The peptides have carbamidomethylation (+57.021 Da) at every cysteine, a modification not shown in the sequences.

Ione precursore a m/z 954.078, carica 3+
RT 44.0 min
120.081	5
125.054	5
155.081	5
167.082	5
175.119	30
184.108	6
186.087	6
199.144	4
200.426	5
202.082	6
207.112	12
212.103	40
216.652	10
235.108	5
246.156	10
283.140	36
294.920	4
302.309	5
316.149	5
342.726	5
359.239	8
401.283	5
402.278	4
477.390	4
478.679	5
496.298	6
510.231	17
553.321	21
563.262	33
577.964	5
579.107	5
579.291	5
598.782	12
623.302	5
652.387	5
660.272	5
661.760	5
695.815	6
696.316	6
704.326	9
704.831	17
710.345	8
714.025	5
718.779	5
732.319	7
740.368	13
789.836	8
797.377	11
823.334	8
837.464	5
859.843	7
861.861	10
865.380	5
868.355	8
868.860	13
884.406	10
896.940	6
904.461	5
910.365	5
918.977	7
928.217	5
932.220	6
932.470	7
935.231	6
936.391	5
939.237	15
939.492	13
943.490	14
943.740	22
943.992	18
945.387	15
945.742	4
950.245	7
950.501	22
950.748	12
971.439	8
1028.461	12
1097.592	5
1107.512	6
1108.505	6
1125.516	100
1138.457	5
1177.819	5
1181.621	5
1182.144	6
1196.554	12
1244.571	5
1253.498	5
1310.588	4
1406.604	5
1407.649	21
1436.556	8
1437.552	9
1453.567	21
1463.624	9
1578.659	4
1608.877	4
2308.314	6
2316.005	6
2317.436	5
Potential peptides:
1. SFNSSHYSNNNSNPNAPGSSSSIGYDR, probability 0.99
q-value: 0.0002; From protein: Siderophore biosynthesis regulatory protein urbs1 (A0A0F7SLL1); Residues: 567-593; Residues whose order the peaks leave open: S1-F2, N3-H6, N11-N13, S22-I23, G24-D26
Labelled peaks: 120.081 immonium F, 155.081 internal PG, 175.119 y1, 184.108 internal NP-CO, 186.087 internal NA, 202.082 internal NS, 207.112 a2, 212.103 internal NP, 235.108 b2, 283.140 internal PNA, 510.231 y4, 563.262 y11²⁺, 598.782 y12²⁺, 660.272 b6, 661.760 b12-NH3²⁺, 695.815 y14-NH3²⁺, 696.316 y14-NH3²⁺ 13C, 704.326 y14²⁺, 710.345 y6, 718.779 b13-NH3²⁺, 797.377 y7, 823.334 b7, 859.843 b16-NH3²⁺, 868.355 b16²⁺, 868.860 b16²⁺ 13C, 884.406 y8, 910.365 b8, 936.391 b18-H2O²⁺, 945.387 b18²⁺, 971.439 y9, 1028.461 y10, 1107.512 y11-H2O, 1125.516 y11, 1138.457 b10, 1196.554 y12, 1310.588 y13, 1407.649 y14, 1436.556 b13-NH3, 1437.552 b13-NH3 13C, 1453.567 b13

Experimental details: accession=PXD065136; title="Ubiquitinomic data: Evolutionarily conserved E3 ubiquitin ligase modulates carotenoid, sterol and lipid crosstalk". Sample species: Phaffia rhodozyma. Recorded for this sample: strain: CBS 6938; genotype: wild type; material: cells; time: 12 h culture; extract: K-ε-GG ubiquitin remnant peptide enrichment. Enzyme: trypsin. These are HCD spectra acquired on Q Exactive HF-X.